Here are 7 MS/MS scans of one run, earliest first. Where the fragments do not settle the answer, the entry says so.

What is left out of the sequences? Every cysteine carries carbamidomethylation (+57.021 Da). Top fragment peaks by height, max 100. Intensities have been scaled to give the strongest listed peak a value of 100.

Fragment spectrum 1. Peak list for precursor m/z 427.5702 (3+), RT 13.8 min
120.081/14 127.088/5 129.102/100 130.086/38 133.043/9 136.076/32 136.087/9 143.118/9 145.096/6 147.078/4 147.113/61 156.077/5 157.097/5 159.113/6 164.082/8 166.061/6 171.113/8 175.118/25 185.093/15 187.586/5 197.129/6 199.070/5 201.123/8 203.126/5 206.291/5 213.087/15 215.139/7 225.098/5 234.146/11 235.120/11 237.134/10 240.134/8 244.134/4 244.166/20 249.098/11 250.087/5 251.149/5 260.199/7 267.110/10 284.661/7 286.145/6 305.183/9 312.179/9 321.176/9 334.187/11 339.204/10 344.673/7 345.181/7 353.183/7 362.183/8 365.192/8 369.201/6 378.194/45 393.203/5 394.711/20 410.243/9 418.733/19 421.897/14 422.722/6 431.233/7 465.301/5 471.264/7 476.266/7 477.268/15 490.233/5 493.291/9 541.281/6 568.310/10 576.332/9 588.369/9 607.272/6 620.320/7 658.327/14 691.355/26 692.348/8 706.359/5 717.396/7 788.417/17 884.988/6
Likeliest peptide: KQVHPDVGVSSK
Match confidence: secure, 99%
PTMs: none; Precursor mass error: +0.3 ppm; Cleavage: one end was not made by the enzyme
Fragment annotation:
y1-H2O: 129.102
y1-NH3: 130.086
y1: 147.113
y2: 234.146
b2-NH3: 240.134
y3: 321.176
int VHP: 334.187
b3-NH3: 339.204
b6-NH3++: 344.673
b6++: 353.183
int QVH: 365.192
y8++: 394.711
parent-NH3+++: 421.897
b8-NH3++: 422.722
b8++: 431.233
b4-NH3: 476.266
y5: 477.268
b4: 493.291
y6: 576.332
y7: 691.355
y8: 788.417

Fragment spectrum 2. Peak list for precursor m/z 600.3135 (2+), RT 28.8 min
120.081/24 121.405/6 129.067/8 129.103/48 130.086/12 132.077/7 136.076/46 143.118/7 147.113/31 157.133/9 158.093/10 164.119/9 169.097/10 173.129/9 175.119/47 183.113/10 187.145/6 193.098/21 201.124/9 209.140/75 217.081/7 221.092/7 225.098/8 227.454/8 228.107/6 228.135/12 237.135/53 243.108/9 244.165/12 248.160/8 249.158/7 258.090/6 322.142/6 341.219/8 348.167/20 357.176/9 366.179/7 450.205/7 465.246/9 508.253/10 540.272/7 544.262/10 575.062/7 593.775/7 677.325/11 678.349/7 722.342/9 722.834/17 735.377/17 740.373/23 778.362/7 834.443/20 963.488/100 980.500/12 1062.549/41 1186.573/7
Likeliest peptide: no reliable match

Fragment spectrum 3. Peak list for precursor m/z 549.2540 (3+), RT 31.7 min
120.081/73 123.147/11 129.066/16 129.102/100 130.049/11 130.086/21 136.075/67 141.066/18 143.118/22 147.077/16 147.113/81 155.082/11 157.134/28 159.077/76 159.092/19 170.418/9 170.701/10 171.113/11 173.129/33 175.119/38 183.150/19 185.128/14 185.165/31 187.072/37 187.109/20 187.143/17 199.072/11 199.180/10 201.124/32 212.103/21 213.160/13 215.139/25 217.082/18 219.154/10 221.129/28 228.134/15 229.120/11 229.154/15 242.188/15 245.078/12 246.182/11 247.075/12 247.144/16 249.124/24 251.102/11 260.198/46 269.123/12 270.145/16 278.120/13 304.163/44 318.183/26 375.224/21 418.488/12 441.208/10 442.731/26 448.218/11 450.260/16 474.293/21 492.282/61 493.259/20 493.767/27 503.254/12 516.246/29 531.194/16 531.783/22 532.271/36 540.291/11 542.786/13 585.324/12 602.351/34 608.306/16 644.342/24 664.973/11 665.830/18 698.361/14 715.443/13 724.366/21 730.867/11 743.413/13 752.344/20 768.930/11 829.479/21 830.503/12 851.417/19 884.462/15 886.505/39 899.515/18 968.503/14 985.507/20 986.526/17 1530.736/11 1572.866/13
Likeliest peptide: DAEDMVNQVKPDER
Match confidence: secure, 99%
PTMs: none; Precursor mass error: -0.7 ppm; Cleavage: one end was not made by the enzyme
Fragment annotation:
a2: 159.077
y1: 175.119
b2: 187.072
y2: 304.163
y8++: 493.259
y4: 516.246
y9++: 542.786
y10++: 608.306
y5: 644.342
y11++: 665.830
y6: 743.413
y8-NH3: 968.503
y8: 985.507
y13: 1530.736

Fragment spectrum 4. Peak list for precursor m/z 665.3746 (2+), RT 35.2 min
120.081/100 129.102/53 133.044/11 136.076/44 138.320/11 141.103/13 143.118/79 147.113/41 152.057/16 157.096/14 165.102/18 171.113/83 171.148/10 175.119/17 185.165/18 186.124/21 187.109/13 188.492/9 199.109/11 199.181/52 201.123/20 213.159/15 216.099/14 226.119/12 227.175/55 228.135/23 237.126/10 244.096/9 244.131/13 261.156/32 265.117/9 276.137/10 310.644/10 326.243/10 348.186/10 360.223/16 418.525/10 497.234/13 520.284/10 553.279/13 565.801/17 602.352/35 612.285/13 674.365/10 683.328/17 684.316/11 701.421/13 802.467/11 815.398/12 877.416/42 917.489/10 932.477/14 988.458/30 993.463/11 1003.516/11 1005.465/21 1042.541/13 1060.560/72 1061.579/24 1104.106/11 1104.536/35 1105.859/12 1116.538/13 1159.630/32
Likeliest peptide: AVVGSNTVLEVGGK
Match confidence: secure, 99%
PTMs: none; Precursor mass error: +3.5 ppm; Cleavage: one end was not made by the enzyme
Fragment annotation:
y1-H2O: 129.102
a2: 143.118
y1: 147.113
b2: 171.113
y2-H2O: 186.124
y2-NH3: 187.109
y3-NH3: 244.131
y3: 261.156
y4: 360.223
y6: 602.352
y7: 701.421
y8: 802.467
y11-H2O: 1042.541
y11: 1060.560
y12: 1159.630

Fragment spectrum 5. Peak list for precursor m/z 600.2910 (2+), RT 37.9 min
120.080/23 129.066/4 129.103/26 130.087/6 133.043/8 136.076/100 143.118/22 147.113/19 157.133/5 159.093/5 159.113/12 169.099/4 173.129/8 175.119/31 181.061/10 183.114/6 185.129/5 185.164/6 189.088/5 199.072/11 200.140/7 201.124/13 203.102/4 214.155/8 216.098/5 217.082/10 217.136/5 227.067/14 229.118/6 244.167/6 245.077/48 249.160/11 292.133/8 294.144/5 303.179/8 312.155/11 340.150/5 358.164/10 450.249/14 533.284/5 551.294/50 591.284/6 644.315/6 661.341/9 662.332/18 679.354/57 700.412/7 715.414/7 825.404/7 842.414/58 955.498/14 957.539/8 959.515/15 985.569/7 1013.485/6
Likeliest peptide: EDLYQTFQR
Match confidence: secure, 99%
PTMs: none; Precursor mass error: +4.7 ppm; Cleavage: one end was not made by the enzyme
Fragment annotation:
immonium F: 120.080
immonium Y: 136.076
y1: 175.119
int DL-CO: 201.124
a2: 217.082
b2-H2O: 227.067
int DL: 229.118
b2: 245.077
y2: 303.179
b3-H2O: 340.150
b3: 358.164
y3: 450.249
y4-H2O: 533.284
y4: 551.294
parent-H2O++: 591.284
y5-H2O: 661.341
y5-NH3: 662.332
y5: 679.354
y6-NH3: 825.404
y6: 842.414
y7: 955.498

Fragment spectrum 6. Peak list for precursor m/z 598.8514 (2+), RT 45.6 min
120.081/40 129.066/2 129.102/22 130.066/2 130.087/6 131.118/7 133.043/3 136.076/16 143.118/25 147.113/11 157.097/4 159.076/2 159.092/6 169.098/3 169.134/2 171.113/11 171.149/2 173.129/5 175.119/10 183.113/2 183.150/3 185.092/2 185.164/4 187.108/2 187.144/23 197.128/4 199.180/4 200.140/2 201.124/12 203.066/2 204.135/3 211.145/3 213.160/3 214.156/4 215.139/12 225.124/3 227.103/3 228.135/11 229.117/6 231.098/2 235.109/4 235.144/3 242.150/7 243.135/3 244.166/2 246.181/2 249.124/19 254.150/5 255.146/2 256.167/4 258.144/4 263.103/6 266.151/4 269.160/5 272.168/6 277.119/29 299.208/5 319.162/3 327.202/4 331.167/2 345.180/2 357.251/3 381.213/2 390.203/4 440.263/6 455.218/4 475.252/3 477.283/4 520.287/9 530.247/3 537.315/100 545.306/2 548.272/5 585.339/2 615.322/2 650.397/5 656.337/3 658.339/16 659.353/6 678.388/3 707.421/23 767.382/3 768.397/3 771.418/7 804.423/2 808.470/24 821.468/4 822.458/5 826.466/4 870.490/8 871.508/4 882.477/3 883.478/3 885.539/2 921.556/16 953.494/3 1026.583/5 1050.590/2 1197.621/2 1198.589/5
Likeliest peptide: AVGVVLPELN[+0.9840]GK
Match confidence: secure, 98%
PTMs: deamidation on N10; Precursor mass error: +5.9 ppm
Fragment annotation:
y1-H2O: 129.102
y1-NH3: 130.087
a2: 143.118
y1: 147.113
b2: 171.113
y2-NH3: 187.108
a3: 200.140
y2: 204.135
b3: 228.135
a4: 299.208
y3: 319.162
b4: 327.202
y6: 658.339
y7: 771.418
y8: 870.490
y10: 1026.583
b11: 1050.590

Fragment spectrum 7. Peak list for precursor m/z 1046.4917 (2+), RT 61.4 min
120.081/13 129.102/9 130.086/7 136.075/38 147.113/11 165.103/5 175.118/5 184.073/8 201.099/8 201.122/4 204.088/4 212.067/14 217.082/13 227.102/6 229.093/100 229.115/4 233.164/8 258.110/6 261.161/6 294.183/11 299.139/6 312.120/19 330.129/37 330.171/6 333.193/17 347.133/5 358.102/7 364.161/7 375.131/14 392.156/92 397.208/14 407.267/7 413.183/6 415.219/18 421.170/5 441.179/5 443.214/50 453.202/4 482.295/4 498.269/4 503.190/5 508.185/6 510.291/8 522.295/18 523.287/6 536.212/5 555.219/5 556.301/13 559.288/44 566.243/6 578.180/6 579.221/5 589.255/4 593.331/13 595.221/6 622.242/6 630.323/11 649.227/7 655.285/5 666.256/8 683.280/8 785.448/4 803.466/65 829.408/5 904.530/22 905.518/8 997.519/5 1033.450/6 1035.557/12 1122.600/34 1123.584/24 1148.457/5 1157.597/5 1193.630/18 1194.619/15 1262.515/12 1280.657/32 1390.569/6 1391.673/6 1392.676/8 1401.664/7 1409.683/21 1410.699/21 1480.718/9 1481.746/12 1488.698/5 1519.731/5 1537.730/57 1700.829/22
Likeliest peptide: not identified

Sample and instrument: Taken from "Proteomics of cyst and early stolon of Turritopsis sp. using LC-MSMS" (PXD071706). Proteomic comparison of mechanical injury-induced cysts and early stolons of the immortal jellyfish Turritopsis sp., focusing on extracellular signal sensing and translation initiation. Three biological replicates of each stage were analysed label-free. Recorded for this sample: organism: Turritopsis sp; material: cyst; treatment: mechanical injury. Protease for the digest: trypsin. Instrument: LTQ Orbitrap, HCD.